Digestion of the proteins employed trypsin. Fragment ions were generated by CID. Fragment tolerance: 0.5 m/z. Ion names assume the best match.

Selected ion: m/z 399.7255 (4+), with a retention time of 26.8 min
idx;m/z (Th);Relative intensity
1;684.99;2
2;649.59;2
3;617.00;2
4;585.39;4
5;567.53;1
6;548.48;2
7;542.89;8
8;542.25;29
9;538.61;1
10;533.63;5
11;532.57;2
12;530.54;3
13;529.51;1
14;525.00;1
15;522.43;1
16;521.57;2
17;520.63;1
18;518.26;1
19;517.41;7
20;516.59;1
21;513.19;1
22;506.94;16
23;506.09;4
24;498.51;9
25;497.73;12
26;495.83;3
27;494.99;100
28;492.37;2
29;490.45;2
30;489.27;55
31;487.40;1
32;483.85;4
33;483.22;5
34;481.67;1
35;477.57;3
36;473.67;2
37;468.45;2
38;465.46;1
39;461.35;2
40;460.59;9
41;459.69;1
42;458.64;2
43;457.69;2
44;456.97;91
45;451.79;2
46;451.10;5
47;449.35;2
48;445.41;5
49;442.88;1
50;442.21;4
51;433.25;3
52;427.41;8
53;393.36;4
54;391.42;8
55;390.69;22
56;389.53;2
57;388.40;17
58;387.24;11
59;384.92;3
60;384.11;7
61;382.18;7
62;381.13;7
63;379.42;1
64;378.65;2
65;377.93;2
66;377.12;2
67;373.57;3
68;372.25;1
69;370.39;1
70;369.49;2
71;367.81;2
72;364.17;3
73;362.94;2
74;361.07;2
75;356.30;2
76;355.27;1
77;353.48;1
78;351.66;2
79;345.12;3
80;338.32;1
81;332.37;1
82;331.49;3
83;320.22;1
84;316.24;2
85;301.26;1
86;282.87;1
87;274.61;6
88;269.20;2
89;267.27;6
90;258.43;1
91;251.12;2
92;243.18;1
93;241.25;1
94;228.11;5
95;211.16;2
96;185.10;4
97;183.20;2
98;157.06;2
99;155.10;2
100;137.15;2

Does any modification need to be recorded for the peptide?
The answer is yes: a heavy SILAC label on K5, a heavy SILAC label on K11 and a heavy SILAC label on K13.

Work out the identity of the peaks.
y9+++ = 390.69, b4 = 427.41, y11+++ = 456.97, y7++ = 460.59, y12-H2O+++ = 489.27, y12+++ = 494.99

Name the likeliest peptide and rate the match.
{"LNAQK(+8.01)LEEENK(+8.01)QK(+8.01)": "highly likely, 95%"}